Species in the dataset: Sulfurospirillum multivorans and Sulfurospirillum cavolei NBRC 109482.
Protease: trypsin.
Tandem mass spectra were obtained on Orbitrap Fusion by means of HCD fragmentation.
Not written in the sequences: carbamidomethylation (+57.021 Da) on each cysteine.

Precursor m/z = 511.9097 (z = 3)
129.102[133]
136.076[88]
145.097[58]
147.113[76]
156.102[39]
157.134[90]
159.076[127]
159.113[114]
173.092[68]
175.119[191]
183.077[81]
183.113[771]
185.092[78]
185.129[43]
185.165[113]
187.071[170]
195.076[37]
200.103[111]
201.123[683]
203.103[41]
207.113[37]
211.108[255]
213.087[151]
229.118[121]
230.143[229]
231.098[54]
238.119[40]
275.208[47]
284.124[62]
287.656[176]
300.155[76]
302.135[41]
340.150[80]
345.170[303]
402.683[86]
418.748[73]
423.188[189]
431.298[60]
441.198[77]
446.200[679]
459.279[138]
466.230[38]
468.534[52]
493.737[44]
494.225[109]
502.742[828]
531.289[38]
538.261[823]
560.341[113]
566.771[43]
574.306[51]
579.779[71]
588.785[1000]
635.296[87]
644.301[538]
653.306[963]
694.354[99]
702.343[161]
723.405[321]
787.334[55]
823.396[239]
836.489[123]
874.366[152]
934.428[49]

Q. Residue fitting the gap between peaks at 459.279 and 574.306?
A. They sit 115.027 apart, and that matches aspartate (D) (residue mass 115.027).

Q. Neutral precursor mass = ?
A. M = (m/z − 1.00728) × 3 = 1532.707 Da.

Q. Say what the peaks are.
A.
mz,ion
175.119,y1+ +R
459.279,y3+ +QR
230.143,y3++
574.306,y4+ +D
287.656,y4++
345.170,y5++ +D
402.683,y6++ +D
446.200,y7++ +S
502.742,y8++ +L
538.261,y9++ +A
588.785,y10++ +T
653.306,y11++ +E
229.118,b2+ +EV
787.334,y6-NH3+
874.366,y7-NH3+
493.737,y8-H2O++
494.225,y8-NH3++
579.779,y10-H2O++
644.301,y11-H2O++
211.108,b2-H2O+
340.150,b3-H2O+
441.198,b4-H2O+
201.123,a2+
145.097,int TA-CO
157.134,int AL-CO
173.092,int TA
185.129,int AL
203.103,int ET-CO
213.087,int ET-H2O
231.098,int ET
284.124,int ETA-H2O
302.135,int ETA

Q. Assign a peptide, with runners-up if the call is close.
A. EVETALSDDDQRR
Confidence: 99%
Also possible: none